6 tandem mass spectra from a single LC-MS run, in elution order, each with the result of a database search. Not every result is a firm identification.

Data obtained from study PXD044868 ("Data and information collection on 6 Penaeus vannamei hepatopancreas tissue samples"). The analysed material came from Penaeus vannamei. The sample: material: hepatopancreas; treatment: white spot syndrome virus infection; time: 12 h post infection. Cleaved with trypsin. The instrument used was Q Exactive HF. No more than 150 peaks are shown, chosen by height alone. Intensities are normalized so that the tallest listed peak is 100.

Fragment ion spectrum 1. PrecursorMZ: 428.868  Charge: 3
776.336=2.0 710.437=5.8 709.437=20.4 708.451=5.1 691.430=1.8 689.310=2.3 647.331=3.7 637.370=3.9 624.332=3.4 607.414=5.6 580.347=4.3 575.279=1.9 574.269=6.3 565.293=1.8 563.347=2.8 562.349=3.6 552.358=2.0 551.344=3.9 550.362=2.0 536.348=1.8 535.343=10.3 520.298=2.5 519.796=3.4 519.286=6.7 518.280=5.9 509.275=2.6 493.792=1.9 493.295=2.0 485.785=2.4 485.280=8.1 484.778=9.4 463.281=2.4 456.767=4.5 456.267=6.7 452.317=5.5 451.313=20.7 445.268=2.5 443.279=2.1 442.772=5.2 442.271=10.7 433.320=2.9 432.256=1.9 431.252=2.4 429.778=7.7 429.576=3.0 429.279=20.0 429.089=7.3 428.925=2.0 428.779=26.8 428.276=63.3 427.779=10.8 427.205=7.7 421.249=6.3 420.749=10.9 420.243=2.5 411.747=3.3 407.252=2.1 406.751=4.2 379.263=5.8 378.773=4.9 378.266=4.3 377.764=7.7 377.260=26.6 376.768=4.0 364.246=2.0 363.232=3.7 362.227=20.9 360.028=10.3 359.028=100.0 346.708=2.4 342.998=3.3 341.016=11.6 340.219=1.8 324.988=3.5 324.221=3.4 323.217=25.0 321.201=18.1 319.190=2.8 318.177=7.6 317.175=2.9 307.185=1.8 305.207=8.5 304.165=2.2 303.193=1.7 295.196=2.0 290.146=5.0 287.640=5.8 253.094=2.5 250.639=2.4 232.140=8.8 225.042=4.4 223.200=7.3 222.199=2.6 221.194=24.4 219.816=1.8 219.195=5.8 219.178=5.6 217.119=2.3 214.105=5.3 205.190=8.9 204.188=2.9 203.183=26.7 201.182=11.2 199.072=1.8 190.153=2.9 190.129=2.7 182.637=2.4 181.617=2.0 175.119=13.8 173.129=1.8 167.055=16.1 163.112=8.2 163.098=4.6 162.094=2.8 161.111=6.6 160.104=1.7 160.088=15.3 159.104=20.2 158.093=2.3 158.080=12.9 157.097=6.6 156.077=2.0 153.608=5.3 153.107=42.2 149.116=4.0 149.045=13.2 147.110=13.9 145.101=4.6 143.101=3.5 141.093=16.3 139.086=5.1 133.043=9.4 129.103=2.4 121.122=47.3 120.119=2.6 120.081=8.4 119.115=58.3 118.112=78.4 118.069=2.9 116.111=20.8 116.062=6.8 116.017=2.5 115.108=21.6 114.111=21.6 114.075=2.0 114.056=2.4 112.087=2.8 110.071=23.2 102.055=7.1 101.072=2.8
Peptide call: [+304.2054]-GM[+15.9949]SDFHDR
Confidence: 75%
Fragment assignments:
ion	m/z
Imm-H	110.071
Imm-R-NH3	112.087
reporter	114.111
reporter	115.108
reporter	116.111
reporter	118.112
reporter	119.115
reporter	120.119
reporter	121.122
y1-NH3	158.093
y1	175.119
y3^2	214.105
y4^2	287.640
y2	290.146
y3	427.205
b2-CH4SO	445.268
b2	509.275
y4	574.269
b4-CH4SO	647.331
y5	689.310
y6	776.336

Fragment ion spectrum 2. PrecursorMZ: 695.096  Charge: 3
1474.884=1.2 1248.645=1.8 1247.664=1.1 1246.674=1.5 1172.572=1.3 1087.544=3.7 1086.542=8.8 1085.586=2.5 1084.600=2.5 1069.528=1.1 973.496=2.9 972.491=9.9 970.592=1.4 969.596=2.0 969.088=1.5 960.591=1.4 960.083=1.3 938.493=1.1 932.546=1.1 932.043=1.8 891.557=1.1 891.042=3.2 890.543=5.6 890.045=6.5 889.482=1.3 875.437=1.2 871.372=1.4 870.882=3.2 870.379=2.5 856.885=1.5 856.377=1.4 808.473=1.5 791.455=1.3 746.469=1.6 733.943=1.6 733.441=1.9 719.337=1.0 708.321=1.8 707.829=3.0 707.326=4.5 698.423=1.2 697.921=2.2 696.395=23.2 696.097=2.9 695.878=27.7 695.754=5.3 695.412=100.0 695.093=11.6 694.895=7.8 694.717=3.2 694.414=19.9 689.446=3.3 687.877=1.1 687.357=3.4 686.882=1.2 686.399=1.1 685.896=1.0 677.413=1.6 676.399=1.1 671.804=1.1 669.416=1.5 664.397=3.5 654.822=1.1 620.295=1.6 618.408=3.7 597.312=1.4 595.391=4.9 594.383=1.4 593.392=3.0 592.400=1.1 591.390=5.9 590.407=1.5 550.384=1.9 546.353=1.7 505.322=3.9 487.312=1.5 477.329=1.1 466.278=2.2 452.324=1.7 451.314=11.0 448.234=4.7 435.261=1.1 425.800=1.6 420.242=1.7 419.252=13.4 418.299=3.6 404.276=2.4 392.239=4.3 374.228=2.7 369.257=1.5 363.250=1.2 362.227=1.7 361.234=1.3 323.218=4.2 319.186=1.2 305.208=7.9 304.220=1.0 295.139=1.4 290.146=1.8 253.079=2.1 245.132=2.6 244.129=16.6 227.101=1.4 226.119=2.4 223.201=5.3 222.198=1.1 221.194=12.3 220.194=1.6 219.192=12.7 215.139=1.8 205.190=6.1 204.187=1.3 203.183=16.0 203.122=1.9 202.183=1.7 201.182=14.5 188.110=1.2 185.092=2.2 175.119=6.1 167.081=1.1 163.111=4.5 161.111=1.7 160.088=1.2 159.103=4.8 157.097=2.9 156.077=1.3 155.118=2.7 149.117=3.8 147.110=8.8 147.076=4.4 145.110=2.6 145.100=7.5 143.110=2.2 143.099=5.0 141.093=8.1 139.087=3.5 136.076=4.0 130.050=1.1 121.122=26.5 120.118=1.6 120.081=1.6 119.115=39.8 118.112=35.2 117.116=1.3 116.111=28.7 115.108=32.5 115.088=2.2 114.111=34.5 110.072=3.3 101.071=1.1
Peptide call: [+304.2054]-SLIAGPK[+304.2054]EEVK[+304.2054]
Confidence: 90%
Monoisotopic mass: 2082.2817 Da; Matched intensity: 32%; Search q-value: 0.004
Fragment assignments:
ion	m/z
reporter	114.111
reporter	115.108
reporter	116.111
reporter	117.116
reporter	118.112
reporter	119.115
reporter	120.118
reporter	121.122
whole tag	305.208
b1	392.239
y1	451.314
a2	477.329
b2-H2O	487.312
b2	505.322
y2	550.384
a3	590.407
b3	618.408
y6^2	669.416
b4	689.446
precursor^3	695.093
y7^2	697.921
y7^2 M+1	698.423
y8^2	733.441
y8^2 M+1	733.943
b5	746.469
y4	808.473

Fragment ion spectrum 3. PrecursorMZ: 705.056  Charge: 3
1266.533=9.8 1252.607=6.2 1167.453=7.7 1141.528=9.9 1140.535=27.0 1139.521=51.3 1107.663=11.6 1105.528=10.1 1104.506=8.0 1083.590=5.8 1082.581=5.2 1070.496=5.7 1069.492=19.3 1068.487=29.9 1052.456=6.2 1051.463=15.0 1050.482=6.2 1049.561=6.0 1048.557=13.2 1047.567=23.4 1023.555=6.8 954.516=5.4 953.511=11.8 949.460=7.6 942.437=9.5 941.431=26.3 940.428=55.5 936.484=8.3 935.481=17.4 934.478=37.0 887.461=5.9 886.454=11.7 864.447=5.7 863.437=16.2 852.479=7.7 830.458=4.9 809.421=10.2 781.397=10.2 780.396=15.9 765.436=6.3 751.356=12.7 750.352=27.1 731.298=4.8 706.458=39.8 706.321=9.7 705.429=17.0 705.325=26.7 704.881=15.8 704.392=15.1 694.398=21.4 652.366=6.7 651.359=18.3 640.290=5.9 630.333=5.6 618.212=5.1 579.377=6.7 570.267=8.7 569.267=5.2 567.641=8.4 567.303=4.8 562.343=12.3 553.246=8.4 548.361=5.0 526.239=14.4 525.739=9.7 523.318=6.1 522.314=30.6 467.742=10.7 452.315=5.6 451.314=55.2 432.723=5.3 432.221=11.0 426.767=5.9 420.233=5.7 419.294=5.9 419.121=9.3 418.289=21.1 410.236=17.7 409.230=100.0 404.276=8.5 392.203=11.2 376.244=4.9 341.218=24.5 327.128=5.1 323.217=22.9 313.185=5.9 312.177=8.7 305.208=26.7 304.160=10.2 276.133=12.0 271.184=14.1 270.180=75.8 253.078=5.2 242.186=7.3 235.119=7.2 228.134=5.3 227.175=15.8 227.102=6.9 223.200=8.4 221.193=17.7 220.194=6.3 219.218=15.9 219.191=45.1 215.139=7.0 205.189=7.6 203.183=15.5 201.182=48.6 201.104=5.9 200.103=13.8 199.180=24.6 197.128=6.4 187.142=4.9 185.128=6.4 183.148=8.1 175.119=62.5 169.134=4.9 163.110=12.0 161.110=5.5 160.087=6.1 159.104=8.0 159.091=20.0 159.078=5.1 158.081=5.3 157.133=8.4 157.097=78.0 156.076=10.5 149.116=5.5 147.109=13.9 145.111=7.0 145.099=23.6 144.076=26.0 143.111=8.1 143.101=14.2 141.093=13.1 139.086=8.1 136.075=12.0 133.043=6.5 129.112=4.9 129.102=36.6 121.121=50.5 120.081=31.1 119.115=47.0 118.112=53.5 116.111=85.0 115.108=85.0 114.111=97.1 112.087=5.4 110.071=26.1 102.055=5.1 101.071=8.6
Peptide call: [+304.2054]-SDENLALITSADQK[+304.2054]
Confidence: 90%
Monoisotopic mass: 2112.1524 Da; Matched intensity: 29%; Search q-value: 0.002
Fragment assignments:
ion	m/z
Imm-Q	101.071
Imm-E	102.055
reporter	114.111
reporter	115.108
reporter	116.111
reporter	118.112
reporter	119.115
reporter	121.121
whole tag	305.208
y1	451.314
y1 M+1	452.315
y2-NH3	562.343
y2	579.377
y3	694.398
b4	750.352
b4 M+1	751.356
y4	765.436
y5	852.479
b5	863.437
b5 M+1	864.447
b6	934.478
b6 M+1	935.481
b6 M+2	936.484
y6	953.511
y6 M+1	954.516
b7	1047.567

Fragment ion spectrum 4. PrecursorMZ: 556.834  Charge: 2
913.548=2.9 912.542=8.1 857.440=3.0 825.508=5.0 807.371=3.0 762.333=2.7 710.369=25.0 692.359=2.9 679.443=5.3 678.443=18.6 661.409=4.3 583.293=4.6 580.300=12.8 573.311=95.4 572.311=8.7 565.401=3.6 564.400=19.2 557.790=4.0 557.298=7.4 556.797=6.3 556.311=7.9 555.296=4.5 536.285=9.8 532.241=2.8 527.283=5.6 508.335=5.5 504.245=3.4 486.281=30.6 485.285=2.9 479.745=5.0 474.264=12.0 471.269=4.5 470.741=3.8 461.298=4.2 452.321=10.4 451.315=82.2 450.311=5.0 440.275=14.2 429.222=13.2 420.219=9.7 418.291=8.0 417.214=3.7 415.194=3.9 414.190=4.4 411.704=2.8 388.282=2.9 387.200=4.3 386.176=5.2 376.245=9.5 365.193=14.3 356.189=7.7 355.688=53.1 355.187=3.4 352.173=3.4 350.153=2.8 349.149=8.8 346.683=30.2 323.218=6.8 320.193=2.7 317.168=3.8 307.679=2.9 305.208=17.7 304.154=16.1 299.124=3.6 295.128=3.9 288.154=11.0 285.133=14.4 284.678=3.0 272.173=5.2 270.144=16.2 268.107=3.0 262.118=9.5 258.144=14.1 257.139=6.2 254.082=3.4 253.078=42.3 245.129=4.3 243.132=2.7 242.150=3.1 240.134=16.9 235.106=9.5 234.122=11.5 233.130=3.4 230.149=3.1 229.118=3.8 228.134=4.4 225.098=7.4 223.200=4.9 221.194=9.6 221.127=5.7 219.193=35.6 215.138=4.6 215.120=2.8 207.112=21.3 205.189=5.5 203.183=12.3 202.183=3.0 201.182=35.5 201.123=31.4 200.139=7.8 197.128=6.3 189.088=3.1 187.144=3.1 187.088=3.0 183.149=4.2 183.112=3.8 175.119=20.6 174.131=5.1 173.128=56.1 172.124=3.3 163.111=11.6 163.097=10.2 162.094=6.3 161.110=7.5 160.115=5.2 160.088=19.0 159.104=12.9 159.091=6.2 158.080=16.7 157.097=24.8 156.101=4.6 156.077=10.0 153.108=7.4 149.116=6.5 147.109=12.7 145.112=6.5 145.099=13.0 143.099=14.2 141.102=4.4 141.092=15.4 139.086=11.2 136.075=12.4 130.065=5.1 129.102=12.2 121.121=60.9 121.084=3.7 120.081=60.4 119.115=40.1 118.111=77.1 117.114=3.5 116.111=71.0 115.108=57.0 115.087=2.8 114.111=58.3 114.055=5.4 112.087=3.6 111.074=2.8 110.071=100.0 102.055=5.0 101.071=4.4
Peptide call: SLSFNIK[+304.2054]
Confidence: 50%
Lower-ranked matches: SLSFNLK[+304.2054] (50%)
Mass alone cannot separate the I and L versions.
Fragment assignments, assuming the first:
ion	m/z
reporter	114.111
reporter	115.108
reporter	116.111
reporter	117.114
reporter	118.111
reporter	119.115
reporter	121.121
a2	173.128
a2 M+1	174.131
b2-H2O	183.112
b2	201.123
b3-H2O	270.144
b3	288.154
whole tag	305.208
b4-H2O	417.214
y1	451.315
y1 M+1	452.321
b5-NH3	532.241
y2	564.400
y2 M+1	565.401
y3-NH3	661.409
y3	678.443
y3 M+1	679.443
y4	825.508
y5	912.542
y5 M+1	913.548

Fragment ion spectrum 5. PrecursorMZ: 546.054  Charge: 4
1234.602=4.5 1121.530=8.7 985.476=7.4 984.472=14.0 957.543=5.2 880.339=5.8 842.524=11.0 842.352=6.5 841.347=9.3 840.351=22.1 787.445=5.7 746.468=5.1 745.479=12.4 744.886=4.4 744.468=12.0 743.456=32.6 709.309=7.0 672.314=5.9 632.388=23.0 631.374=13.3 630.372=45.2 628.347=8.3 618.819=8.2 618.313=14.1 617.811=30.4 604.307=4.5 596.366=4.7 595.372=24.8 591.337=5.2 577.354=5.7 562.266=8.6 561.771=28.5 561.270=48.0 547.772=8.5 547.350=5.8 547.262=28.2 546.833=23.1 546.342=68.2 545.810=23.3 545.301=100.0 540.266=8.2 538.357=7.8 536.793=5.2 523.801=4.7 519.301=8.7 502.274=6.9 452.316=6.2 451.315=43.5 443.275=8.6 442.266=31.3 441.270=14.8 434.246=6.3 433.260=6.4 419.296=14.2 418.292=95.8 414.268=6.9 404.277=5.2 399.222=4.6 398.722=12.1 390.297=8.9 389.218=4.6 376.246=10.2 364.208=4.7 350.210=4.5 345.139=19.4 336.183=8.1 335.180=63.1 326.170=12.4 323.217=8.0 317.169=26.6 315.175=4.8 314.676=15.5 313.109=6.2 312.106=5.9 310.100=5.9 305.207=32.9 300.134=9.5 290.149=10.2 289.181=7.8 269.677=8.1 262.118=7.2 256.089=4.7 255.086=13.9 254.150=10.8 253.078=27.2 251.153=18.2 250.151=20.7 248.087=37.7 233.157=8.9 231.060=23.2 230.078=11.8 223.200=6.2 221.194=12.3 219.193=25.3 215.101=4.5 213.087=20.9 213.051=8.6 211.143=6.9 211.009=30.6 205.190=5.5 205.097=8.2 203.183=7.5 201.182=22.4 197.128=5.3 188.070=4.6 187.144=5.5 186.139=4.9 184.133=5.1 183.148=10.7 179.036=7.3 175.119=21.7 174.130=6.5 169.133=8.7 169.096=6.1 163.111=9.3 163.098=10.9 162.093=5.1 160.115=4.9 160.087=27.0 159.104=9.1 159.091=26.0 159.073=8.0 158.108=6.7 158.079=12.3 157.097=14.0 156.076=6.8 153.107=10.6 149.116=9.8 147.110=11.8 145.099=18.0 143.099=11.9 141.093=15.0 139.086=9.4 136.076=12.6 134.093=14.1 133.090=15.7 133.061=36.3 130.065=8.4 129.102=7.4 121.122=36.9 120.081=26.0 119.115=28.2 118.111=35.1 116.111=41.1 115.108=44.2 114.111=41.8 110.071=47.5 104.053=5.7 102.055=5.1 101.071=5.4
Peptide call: [+304.2054]-AQSMFDHIPVGVGSK[+304.2054]
Confidence: 99%
Monoisotopic mass: 2180.1873 Da; Matched intensity: 24%; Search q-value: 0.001
Fragment assignments:
ion	m/z
Imm-Q	101.071
Imm-M	104.053
Imm-H	110.071
reporter	114.111
reporter	115.108
reporter	116.111
reporter	118.111
reporter	119.115
reporter	121.122
y2^2	269.677
y3-H2O^2	289.181
b1	376.246
y1	451.315
y1 M+1	452.316
b7^2	561.270
b7^2 M+1	561.771
y3-H2O	577.354
b3	591.337
y3	595.372
b8^2	617.811
b8^2 M+1	618.313
b8^2 M+2	618.819
b6	984.472
b6 M+1	985.476
b7	1121.530
b8	1234.602

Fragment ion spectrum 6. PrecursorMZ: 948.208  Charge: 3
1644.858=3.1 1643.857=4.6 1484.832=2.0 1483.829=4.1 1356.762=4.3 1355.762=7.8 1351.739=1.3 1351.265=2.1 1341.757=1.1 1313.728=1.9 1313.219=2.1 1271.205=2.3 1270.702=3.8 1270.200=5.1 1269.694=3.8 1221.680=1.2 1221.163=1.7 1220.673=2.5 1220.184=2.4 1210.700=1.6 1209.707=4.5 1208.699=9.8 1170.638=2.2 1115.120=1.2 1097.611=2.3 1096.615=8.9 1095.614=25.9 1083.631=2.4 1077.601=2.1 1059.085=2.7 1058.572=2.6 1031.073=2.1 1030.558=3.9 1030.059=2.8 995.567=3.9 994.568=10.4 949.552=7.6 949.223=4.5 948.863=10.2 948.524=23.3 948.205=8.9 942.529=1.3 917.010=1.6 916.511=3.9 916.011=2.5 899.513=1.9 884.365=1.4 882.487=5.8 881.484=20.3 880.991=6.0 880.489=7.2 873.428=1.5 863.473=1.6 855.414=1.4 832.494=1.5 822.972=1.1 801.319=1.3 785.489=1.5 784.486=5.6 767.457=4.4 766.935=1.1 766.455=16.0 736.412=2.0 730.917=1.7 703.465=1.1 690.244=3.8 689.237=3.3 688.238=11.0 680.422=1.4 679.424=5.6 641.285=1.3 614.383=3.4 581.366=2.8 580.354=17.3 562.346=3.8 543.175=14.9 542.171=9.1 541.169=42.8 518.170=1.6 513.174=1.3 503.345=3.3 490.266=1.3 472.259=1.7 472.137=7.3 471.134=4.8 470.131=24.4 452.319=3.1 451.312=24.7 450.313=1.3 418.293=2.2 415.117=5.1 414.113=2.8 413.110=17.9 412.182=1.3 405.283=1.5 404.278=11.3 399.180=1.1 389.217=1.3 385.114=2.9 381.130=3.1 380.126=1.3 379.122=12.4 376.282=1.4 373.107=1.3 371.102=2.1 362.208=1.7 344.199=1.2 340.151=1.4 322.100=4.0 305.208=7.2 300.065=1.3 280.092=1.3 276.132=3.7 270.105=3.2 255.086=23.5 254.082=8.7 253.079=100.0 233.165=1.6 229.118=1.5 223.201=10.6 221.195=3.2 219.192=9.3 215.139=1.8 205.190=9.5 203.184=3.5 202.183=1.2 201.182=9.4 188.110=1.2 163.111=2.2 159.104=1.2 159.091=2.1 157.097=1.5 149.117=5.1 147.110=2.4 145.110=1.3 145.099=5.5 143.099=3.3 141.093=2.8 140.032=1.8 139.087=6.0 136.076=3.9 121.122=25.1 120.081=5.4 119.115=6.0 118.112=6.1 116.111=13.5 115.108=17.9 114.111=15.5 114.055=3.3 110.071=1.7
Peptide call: [+304.2054]-VVSLELTREEALDALDGLYK[+304.2054]
Confidence: 90%
Monoisotopic mass: 2841.5949 Da; Matched intensity: 27%; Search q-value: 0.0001
Fragment assignments:
ion	m/z
reporter	114.111
reporter	115.108
reporter	116.111
reporter	118.112
reporter	119.115
reporter	121.122
Imm-Y	136.076
a1	376.282
b1	404.278
b1 M+1	405.283
y1	451.312
y1 M+1	452.319
b2	503.345
y2	614.383
b4	703.465
b10^2	730.917
y4	784.486
y4 M+1	785.489
b12^2	822.972
b5	832.494
b13^2	880.489
b13^2 M+1	880.991
y5-H2O	881.484
y5-H2O M+1	882.487
y5	899.513
b14^2	916.011
b14^2 M+1	916.511
b14^2 M+2	917.010
precursor-NH3^3	942.529
precursor^3	948.205
y6-H2O	994.568
y6-H2O M+1	995.567
b16^2	1030.059
b16^2 M+1	1030.558
b17^2	1058.572
y7	1083.631
b18^2	1115.120
y18^2	1170.638
y19^2	1220.184